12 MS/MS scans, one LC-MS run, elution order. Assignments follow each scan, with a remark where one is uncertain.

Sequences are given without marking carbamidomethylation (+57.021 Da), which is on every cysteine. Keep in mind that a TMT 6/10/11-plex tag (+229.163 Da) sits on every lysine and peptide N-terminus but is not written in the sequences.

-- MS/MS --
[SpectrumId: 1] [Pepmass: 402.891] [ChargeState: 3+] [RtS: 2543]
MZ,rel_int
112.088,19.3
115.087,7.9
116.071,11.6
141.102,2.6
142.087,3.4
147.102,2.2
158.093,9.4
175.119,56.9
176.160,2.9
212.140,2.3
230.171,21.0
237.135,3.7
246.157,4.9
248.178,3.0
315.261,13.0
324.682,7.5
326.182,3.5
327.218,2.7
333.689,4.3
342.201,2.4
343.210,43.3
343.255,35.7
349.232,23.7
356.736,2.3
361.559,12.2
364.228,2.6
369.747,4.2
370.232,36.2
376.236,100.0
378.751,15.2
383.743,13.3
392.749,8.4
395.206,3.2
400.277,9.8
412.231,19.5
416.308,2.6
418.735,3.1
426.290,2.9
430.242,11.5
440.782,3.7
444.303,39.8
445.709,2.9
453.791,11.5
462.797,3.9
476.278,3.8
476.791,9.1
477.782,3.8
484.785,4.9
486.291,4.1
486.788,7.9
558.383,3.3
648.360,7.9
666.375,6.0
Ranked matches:
#1 LTPRS[+79.9663]PAR | 0.85
#2 LT[+79.9663]PRSPAR | 0.10
Positional isomers that this scan does not fully resolve.
Chemical formula: C46[13C]4H89N15[15N]O16P; Calculated monoisotopic mass: 1205.6485 Da; Intensity explained: 53%
Fragment assignments (top candidate): {"immonium R-NH3": 112.088, "y1-NH3": 158.093, "y1": 175.119, "tag ion": 230.171, "y2": 246.157, "a1": 315.261, "y3-NH3": 326.182, "y3": 343.210, "b1": 343.255, "b4²⁺": 349.232, "parent-H3PO4³⁺": 370.232, "b5-H3PO4²⁺": 383.743, "y4-H3PO4": 412.231, "a2": 416.308, "b2-H2O": 426.290, "b2": 444.303}

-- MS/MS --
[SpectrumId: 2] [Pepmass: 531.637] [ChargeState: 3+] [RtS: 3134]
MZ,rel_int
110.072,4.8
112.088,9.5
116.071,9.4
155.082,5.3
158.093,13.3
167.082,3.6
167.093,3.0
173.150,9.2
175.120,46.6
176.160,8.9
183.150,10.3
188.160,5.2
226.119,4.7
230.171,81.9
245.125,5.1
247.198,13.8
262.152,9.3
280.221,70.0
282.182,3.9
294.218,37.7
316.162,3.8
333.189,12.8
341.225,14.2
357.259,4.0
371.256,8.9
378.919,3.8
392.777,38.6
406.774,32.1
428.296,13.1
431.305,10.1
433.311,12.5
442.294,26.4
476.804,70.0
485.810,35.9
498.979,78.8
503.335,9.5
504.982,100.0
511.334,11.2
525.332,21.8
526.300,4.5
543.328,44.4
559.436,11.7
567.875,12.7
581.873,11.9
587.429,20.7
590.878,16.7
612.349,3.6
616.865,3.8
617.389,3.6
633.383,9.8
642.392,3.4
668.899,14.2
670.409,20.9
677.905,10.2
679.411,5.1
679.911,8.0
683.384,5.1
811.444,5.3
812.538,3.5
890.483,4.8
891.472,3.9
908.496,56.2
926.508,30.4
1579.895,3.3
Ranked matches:
#1 KPGAAS[+79.9663]PLASR | 0.99
Chemical formula: C61[13C]8H120N17[15N]2O21P; Calculated monoisotopic mass: 1591.8853 Da; Intensity explained: 54%
Fragment assignments: {"immonium R-NH3": 112.088, "int. PG": 155.082, "y1-NH3": 158.093, "y1": 175.120, "int. PGA": 226.119, "tag ion": 230.171, "y2-NH3": 245.125, "y2": 262.152, "int. PLA": 282.182, "b1²⁺": 294.218, "y3-NH3": 316.162, "y3": 333.189, "b3²⁺": 371.256, "b4²⁺": 406.774, "b5²⁺": 442.294, "b6-H3PO4²⁺": 476.804, "parent-H3PO4³⁺": 498.979, "b7-H3PO4²⁺": 525.332, "y5-NH3": 526.300, "y5": 543.328, "a1": 559.436, "b8-H3PO4²⁺": 581.873, "b1": 587.429, "y6-H3PO4": 612.349, "b9-H3PO4²⁺": 617.389, "y7-H3PO4": 683.384, "y9-H3PO4": 811.444, "b4": 812.538, "y10-H3PO4": 908.496}

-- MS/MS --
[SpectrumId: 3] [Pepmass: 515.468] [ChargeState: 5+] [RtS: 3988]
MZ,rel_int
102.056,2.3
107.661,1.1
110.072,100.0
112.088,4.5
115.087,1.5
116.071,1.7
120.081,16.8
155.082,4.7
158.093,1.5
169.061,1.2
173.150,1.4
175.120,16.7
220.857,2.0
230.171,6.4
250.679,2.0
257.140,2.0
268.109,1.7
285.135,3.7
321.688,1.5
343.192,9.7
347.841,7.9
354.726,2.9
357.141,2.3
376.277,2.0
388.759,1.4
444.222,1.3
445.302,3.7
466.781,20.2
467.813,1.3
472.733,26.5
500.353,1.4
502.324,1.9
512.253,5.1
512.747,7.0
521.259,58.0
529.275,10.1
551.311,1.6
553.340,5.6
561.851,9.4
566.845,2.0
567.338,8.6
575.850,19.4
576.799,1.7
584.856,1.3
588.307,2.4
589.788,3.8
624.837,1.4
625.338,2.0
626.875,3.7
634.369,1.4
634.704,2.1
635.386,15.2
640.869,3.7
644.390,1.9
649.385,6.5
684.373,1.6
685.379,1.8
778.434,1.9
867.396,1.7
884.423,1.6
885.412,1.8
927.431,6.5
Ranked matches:
#1 RRPS[+79.9663]LLSEFHPGSDRPQER | 0.95
Chemical formula: C104[13C]4H175N35[15N]O35P; Calculated monoisotopic mass: 2572.2863 Da; Intensity explained: 75%
Fragment assignments: {"immonium E": 102.056, "immonium H": 110.072, "immonium R-NH3": 112.088, "immonium F": 120.081, "int. PG": 155.082, "y1-NH3": 158.093, "y1": 175.120, "tag ion": 230.171, "int. FH-CO": 257.140, "int. FH": 285.135, "y5²⁺": 343.192, "y9³⁺": 347.841, "b4-H3PO4²⁺": 354.726, "int. PGSD": 357.141, "y7²⁺": 444.222, "b6-H3PO4²⁺": 467.813, "y8²⁺": 472.733, "y4-NH3": 512.253, "y9-NH3²⁺": 512.747, "y9²⁺": 521.259, "y4": 529.275, "b7-H2O²⁺": 551.311, "b8-H3PO4²⁺": 575.850, "y10²⁺": 589.788, "b8²⁺": 624.837, "b8²⁺ M+1": 625.338, "b9-H3PO4²⁺": 649.385, "y5": 685.379, "y8-NH3": 927.431}

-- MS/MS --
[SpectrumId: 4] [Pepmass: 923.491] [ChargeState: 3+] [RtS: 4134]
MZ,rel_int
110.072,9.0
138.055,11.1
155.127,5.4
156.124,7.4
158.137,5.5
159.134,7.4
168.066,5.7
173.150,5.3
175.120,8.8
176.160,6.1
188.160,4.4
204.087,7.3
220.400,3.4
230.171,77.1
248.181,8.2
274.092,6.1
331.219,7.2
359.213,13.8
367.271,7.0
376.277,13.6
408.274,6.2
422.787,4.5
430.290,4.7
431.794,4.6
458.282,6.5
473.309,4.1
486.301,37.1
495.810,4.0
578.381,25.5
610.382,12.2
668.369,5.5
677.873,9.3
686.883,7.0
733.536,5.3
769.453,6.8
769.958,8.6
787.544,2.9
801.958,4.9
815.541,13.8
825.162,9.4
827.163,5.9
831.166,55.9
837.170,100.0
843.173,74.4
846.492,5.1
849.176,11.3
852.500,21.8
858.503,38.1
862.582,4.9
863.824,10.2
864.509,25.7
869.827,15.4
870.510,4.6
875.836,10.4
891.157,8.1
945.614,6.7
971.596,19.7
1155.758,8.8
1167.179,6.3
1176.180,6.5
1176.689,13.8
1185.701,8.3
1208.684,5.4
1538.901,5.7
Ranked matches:
#1 EVKSS[+79.9663]PSES[+79.9663]PLM[+15.9949]EKK | 0.65
#2 EVKSS[+79.9663]PS[+79.9663]ESPLM[+15.9949]EKK | 0.25
Positional isomers that this scan does not fully resolve.
Fragment assignments (top candidate): {"tag ion": 230.171, "a1": 331.219, "b1": 359.213, "y2²⁺": 367.271, "y1": 376.277, "b3²⁺": 408.274, "y3-H2O²⁺": 422.787, "a2": 430.290, "y3²⁺": 431.794, "b2": 458.282, "b5-H3PO4²⁺": 486.301, "y6-CH4SO²⁺": 578.381, "y6²⁺": 610.382, "y2": 733.536, "a3": 787.544, "b3": 815.541, "y3": 862.582, "y4-CH4SO": 945.614, "b5-H3PO4": 971.596, "y6-CH4SO": 1155.758}

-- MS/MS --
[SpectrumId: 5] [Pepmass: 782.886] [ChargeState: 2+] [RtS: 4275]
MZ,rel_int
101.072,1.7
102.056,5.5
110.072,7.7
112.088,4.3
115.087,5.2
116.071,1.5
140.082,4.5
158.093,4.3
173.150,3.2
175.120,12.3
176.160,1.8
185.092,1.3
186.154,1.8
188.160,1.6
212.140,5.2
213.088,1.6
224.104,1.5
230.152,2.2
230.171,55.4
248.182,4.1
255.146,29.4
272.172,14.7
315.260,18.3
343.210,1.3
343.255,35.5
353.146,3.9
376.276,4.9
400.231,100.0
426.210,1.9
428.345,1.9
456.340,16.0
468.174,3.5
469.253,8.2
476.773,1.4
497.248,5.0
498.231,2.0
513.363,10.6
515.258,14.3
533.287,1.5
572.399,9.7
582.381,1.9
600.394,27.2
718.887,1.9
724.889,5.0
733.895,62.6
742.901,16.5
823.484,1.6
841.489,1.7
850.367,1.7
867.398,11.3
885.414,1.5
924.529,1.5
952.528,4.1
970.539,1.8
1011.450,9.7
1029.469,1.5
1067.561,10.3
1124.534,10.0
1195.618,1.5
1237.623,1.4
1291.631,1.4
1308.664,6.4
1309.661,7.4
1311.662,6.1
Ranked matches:
#1 LLGSPGS[+79.9663]EDGAPR | 0.85
#2 LLGS[+79.9663]PGSEDGAPR | 0.10
Positional isomers that this scan does not fully resolve.
Chemical formula: C60[13C]4H107N17[15N]O25P; Calculated monoisotopic mass: 1563.7497 Da; Intensity explained: 79%
Fragment assignments (top candidate): {"immonium E": 102.056, "immonium R-NH3": 112.088, "y1-NH3": 158.093, "y1": 175.120, "int. SP": 185.092, "tag ion": 230.171, "y2-NH3": 255.146, "y2": 272.172, "a1": 315.260, "y3": 343.210, "b1": 343.255, "y4": 400.231, "a2": 428.345, "b2": 456.340, "y5-H2O": 497.248, "y5-NH3": 498.231, "b3": 513.363, "y5": 515.258, "a4": 572.399, "b4-H2O": 582.381, "b4": 600.394, "parent-H3PO4²⁺": 733.895, "b7-H3PO4": 823.484, "y9-H3PO4": 867.398, "b8-H3PO4": 952.528, "y11-H3PO4": 1011.450, "b9-H3PO4": 1067.561, "y12-H3PO4": 1124.534, "b11-H3PO4": 1195.618}

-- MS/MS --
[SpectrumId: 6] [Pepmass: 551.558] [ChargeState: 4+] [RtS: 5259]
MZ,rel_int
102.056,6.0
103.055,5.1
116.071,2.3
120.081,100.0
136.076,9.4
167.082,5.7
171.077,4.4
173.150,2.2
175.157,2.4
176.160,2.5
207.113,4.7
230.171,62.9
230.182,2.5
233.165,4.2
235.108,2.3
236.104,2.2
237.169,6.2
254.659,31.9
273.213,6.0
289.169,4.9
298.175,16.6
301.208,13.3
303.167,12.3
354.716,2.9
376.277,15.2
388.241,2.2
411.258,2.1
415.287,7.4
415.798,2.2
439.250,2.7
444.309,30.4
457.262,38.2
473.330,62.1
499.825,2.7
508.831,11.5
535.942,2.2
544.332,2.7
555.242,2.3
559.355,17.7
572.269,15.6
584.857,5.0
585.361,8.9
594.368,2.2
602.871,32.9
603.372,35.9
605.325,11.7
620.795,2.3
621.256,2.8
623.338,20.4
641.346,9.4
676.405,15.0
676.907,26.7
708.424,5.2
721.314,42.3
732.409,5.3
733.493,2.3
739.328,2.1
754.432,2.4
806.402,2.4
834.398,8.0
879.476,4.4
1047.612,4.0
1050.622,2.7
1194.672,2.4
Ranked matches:
#1 ASS[+79.9663]PSLFSTEGKPK | 0.98
Chemical formula: C87[13C]12H163N19[15N]3O31P; Calculated monoisotopic mass: 2202.1906 Da; Intensity explained: 71%
Fragment assignments: {"immonium E": 102.056, "immonium F": 120.081, "int. FS-CO": 207.113, "tag ion": 230.171, "int. FS": 235.108, "y2²⁺": 237.169, "a1": 273.213, "int. PSL": 298.175, "b1": 301.208, "y1": 376.277, "b2": 388.241, "int. GK": 415.287, "y3²⁺": 415.798, "y4²⁺": 444.309, "b3-H3PO4": 457.262, "y2": 473.330, "y5-H2O²⁺": 499.825, "y5²⁺": 508.831, "int. EGK": 544.332, "b3": 555.242, "y6²⁺": 559.355, "y7²⁺": 602.871, "y7²⁺ M+1": 603.372, "b5-H3PO4": 641.346, "y8²⁺": 676.405, "b5-H2O": 721.314, "b5": 739.328, "b6-H3PO4": 754.432, "b6-H2O": 834.398}

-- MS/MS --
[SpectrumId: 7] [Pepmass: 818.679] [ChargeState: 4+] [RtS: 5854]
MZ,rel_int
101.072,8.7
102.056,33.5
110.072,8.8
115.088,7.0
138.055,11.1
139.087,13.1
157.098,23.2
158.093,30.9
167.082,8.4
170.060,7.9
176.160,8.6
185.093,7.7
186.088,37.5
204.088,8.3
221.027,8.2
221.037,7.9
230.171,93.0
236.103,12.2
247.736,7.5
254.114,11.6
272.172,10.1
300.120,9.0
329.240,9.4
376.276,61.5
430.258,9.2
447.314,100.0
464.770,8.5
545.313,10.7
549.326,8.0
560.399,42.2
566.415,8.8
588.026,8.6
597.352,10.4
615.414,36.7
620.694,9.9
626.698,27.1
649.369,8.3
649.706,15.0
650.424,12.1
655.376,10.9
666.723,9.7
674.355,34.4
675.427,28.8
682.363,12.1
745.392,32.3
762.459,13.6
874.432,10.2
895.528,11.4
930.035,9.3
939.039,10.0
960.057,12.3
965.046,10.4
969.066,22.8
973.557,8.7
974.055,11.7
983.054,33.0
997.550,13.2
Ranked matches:
#1 GLKKDSFS[+79.9663]QESSPSS[+79.9663]PSDLAK | 0.35
#2 GLKKDSFS[+79.9663]QESS[+79.9663]PSSPSDLAK | 0.15
#3 GLKKDS[+79.9663]FSQESSPSS[+79.9663]PSDLAK | 0.15
#4 GLKKDS[+79.9663]FSQESS[+79.9663]PSSPSDLAK | 0.05
Positional isomers that this scan does not fully resolve.
Fragment assignments (top candidate): {"immonium Q": 101.072, "immonium E": 102.056, "tag ion": 230.171, "int. PSD": 300.120, "y1": 376.276, "y6²⁺": 430.258, "y2": 447.314, "y7-H3PO4²⁺": 464.770, "y3": 560.399, "b5²⁺": 615.414, "b6-NH3²⁺": 650.424, "y4": 675.427, "y5": 762.459, "b10-H3PO4²⁺": 895.528, "b11-H3PO4²⁺": 939.039}

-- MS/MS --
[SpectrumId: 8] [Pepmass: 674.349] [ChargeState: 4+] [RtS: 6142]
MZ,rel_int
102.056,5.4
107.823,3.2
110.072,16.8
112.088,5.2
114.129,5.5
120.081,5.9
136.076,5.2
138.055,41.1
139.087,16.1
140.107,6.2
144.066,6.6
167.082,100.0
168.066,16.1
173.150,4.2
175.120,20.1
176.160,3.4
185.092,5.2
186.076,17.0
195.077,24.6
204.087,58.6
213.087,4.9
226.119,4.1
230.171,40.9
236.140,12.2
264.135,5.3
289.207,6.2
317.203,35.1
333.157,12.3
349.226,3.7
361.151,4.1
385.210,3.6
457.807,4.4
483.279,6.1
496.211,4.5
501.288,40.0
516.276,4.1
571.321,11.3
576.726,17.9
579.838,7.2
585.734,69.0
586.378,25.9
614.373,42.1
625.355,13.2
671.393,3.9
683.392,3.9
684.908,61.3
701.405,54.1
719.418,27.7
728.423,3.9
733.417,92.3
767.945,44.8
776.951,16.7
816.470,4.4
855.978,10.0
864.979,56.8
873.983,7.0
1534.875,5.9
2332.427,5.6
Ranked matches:
#1 SPSLSPS[+79.9663]PPS[+79.9663]PIEKTPLGER | 0.98
Chemical formula: C107[13C]8H192N26[15N]2O41P2; Calculated monoisotopic mass: 2693.3484 Da; Intensity explained: 39%
Fragment assignments: {"immonium E": 102.056, "immonium R-NH3": 112.088, "y1": 175.120, "tag ion": 230.171, "a1": 289.207, "b1": 317.203, "int. PSLS": 385.210, "b3-H2O": 483.279, "b3": 501.288, "y5": 571.321, "y8²⁺": 579.838, "a4": 586.378, "b4": 614.373, "b5-H2O": 683.392, "y10²⁺": 684.908, "b5": 701.405, "y11-H3PO4²⁺": 719.418, "y12-H3PO4²⁺": 767.945, "y13-H3PO4²⁺": 816.470, "y12-H3PO4": 1534.875}

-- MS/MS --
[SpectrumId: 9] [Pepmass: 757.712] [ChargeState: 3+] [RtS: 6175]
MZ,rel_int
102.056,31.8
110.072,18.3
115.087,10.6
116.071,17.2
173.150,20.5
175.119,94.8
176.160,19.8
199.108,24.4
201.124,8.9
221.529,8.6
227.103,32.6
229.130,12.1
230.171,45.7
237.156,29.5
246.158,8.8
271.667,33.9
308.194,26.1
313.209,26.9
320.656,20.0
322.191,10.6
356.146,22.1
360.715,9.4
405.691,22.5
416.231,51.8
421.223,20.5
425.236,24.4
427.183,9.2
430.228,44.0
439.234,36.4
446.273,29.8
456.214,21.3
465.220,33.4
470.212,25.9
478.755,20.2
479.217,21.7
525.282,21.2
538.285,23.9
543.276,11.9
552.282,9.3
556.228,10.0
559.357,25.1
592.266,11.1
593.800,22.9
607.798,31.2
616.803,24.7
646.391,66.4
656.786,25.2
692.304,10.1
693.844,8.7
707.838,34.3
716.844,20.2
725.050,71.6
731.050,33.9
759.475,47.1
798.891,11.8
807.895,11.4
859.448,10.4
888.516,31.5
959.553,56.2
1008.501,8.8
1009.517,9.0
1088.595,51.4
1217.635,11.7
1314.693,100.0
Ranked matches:
#1 SRS[+79.9663]TSEPEEAELSLSLAR | 0.80
#2 S[+79.9663]RSTSEPEEAELSLSLAR | 0.20
Positional isomers that this scan does not fully resolve.
Fragment assignments (top candidate): {"immonium E": 102.056, "y1": 175.119, "int. EP-CO": 199.108, "int. LS": 201.124, "int. EP": 227.103, "y2-NH3": 229.130, "tag ion": 230.171, "b2²⁺": 237.156, "y2": 246.158, "b3-H3PO4²⁺": 271.667, "b3²⁺": 320.656, "b4-H3PO4²⁺": 322.191, "int. EPE": 356.146, "b5-H2O²⁺": 405.691, "int. PEEA": 427.183, "b6-H3PO4²⁺": 430.228, "y4": 446.273, "b6-H2O²⁺": 470.212, "b7-H3PO4²⁺": 478.755, "b6²⁺": 479.217, "b8-H3PO4²⁺": 543.276, "int. PEEAE": 556.228, "y5": 559.357, "b8²⁺": 592.266, "b9-H3PO4²⁺": 607.798, "y6": 646.391, "b9²⁺": 656.786, "b10²⁺": 692.304, "b11-H3PO4²⁺": 707.838, "parent-H3PO4³⁺": 725.050, "y7": 759.475, "b13-H3PO4²⁺": 807.895, "b6-H3PO4": 859.448, "y8": 888.516, "y9": 959.553, "y10": 1088.595, "y11": 1217.635, "y12": 1314.693}

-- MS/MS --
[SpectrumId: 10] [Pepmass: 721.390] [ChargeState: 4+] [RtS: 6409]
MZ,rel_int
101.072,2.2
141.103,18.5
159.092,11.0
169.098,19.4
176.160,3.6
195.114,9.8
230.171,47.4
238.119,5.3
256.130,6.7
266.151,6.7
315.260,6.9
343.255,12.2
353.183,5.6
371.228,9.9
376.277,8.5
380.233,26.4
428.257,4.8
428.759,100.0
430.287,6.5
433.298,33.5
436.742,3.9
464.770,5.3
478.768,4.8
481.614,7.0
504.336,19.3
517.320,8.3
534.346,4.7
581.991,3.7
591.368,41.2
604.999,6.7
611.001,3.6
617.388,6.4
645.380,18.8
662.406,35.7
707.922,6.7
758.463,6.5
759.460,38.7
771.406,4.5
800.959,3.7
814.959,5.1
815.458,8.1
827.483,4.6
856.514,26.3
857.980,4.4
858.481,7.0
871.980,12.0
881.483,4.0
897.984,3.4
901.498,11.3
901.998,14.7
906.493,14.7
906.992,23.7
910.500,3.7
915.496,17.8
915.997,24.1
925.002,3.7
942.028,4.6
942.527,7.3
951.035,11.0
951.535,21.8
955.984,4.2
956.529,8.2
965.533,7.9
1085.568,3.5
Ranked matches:
#1 LSSQLS[+79.9663]EEKWNSVPPASAGK | 0.99
Chemical formula: C116[13C]12H208N28[15N]3O41P; Calculated monoisotopic mass: 2881.5195 Da; Intensity explained: 75%
Fragment assignments: {"immonium Q": 101.072, "int. PA-CO": 141.103, "immonium W": 159.092, "int. PA": 169.098, "int. PP": 195.114, "tag ion": 230.171, "int. PAS-H2O": 238.119, "int. PAS": 256.130, "int. PPA": 266.151, "a1": 315.260, "b1": 343.255, "int. PPAS": 353.183, "y6-H2O²⁺": 371.228, "y1": 376.277, "y6²⁺": 380.233, "y7²⁺": 428.759, "b2": 430.287, "y2": 433.298, "y3": 504.336, "b3": 517.320, "y4": 591.368, "a4": 617.388, "b4": 645.380, "y5": 662.406, "b5": 758.463, "y6": 759.460, "b10-H3PO4²⁺": 814.959, "b10-H3PO4²⁺ M+1": 815.458, "b6-H3PO4": 827.483, "y7": 856.514, "b11-H3PO4²⁺": 871.980, "b12-H3PO4²⁺": 915.496, "b12-H3PO4²⁺ M+1": 915.997, "b7-H3PO4": 956.529, "b8-H3PO4": 1085.568}

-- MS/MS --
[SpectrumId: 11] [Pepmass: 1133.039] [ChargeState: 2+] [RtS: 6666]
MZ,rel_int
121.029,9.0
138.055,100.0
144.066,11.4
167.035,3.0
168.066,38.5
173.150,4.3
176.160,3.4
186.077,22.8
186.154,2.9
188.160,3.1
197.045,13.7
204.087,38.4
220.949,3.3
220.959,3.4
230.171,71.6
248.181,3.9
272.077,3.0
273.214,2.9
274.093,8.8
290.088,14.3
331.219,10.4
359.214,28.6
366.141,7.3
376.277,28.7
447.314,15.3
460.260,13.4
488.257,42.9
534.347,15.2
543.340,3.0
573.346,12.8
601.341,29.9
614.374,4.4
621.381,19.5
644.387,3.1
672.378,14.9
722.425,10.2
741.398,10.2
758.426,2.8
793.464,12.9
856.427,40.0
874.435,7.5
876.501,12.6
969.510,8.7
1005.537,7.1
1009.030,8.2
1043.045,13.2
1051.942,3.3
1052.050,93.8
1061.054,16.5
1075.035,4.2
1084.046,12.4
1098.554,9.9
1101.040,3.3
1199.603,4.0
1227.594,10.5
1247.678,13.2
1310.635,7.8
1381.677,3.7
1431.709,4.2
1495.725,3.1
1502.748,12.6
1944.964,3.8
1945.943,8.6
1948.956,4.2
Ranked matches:
#1 EELAS[+79.9663]DLEEM[+15.9949]ATSSAK | 0.99
Chemical formula: C85[13C]8H156N19[15N]2O39PS; Calculated monoisotopic mass: 2264.0537 Da; Intensity explained: 48%
Fragment assignments: {"tag ion": 230.171, "a1": 331.219, "b1": 359.214, "y1": 376.277, "y2": 447.314, "a2": 460.260, "b2": 488.257, "y3": 534.347, "a3": 573.346, "b3": 601.341, "y4": 621.381, "a4": 644.387, "b4": 672.378, "y5": 722.425, "b5-H3PO4": 741.398, "y6": 793.464, "b6-H3PO4": 856.427, "y7-CH4SO": 876.501, "b7-H3PO4": 969.510, "y8-CH4SO": 1005.537, "parent-H3PO4²⁺": 1084.046, "b8-H3PO4": 1098.554, "parent-CH4SO²⁺": 1101.040, "b9-H3PO4": 1227.594, "y10-CH4SO": 1247.678, "y12-H3PO4": 1495.725}

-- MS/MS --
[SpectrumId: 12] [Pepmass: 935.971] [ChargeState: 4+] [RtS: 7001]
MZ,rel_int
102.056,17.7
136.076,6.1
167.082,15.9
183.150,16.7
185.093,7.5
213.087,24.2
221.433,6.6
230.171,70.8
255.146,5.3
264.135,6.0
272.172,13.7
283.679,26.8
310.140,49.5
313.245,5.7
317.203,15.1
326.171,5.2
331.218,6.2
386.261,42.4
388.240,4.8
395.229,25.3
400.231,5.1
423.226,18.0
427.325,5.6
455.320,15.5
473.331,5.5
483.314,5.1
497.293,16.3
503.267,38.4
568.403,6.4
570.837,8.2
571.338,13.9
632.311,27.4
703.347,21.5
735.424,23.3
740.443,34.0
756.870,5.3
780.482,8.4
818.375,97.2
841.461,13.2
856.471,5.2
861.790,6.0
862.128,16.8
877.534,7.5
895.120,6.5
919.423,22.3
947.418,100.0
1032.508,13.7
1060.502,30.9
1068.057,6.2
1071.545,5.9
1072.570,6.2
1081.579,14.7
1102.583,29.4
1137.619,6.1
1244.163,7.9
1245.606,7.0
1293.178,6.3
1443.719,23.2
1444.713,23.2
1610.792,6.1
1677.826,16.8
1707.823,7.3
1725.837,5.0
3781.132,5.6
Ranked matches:
#1 SADEADELPPDLPKPPS[+79.9663]PTSSSEDAGLVQPR | 0.98
Chemical formula: C152[13C]8H257N38[15N]2O60P; Calculated monoisotopic mass: 3739.8235 Da; Intensity explained: 61%
Fragment assignments: {"immonium E": 102.056, "tag ion": 230.171, "y2-NH3": 255.146, "y2": 272.172, "int. PPD": 310.140, "b1": 317.203, "int. PDL": 326.171, "b2": 388.240, "y3": 400.231, "int. LPPD": 423.226, "b3": 503.267, "int. LPK": 568.403, "b4": 632.311, "b5": 703.347, "y7": 740.443, "y15-H3PO4²⁺": 756.870, "int. PDLPK": 780.482, "b6": 818.375, "int. PPDLPK": 877.534, "a7": 919.423, "b7": 947.418, "a8": 1032.508, "b8": 1060.502, "y10": 1071.545, "y20-H3PO4²⁺": 1137.619, "y12": 1245.606, "y14": 1443.719, "y14 M+1": 1444.713, "y28-H2O²⁺": 1610.792}

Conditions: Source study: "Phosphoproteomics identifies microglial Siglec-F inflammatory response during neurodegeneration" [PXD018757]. The sample derives from Mus musculus. Phosphoproteomics of mouse models of neurodegeneration (CK-p25, 5XFAD, Tau P301S) in hippocampus and cortex, compared with wild-type or control mice. TMT-multiplexed peptides were enriched for phosphotyrosine, MAPK/CDK substrate motifs or global phosphopeptides. Recorded for this sample: method: TMT labelled, phosphopeptide enrichment, LC-MS/MS. Proteins were digested with trypsin. Fragmentation type: HCD.